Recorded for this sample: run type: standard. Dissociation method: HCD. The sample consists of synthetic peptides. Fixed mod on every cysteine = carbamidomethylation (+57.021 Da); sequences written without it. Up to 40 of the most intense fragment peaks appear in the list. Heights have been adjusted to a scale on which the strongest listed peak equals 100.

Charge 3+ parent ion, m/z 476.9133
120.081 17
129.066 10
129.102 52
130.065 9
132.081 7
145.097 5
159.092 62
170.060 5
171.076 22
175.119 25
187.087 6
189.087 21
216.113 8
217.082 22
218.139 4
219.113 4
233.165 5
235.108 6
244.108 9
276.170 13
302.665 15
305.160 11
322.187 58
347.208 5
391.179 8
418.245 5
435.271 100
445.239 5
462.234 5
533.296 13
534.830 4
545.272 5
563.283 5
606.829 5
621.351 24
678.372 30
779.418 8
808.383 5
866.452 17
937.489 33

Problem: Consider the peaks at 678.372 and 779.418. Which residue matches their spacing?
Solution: That is a gap of 101.046, so it matches threonine (T) (residue mass 101.048).

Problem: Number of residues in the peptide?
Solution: 12 residues long.

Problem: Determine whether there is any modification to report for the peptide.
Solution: No reportable modification.

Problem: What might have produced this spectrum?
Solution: TDFKASTGWLFR
Conf.: 99%

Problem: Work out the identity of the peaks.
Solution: [(120.081, "immonium F"), (159.092, "immonium W"), (175.119, "y1"), (189.087, "a2"), (216.113, "internal-GW-CO"), (217.082, "b2"), (218.139, "y3²⁺"), (244.108, "internal-GW"), (276.170, "internal-FK"), (302.665, "y4-NH3²⁺"), (305.160, "y2-NH3"), (322.187, "y2"), (347.208, "internal-FKA"), (418.245, "y3-NH3"), (435.271, "y3"), (462.234, "internal-DFKA"), (533.296, "y9²⁺"), (545.272, "b5-H2O"), (563.283, "b5"), (606.829, "y10²⁺"), (621.351, "y4"), (678.372, "y5"), (779.418, "y6"), (808.383, "b8"), (866.452, "y7"), (937.489, "y8")]

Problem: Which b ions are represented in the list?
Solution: b2, b5 and b8.

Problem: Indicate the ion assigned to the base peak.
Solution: The peak at m/z 435.271 is the ion y3, which here means the last 3 residues (LFR), charge 1+.

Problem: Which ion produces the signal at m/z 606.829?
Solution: Peak m/z 606.829 -> y10²⁺: the last 10 residues (FKASTGWLFR), charge 2+.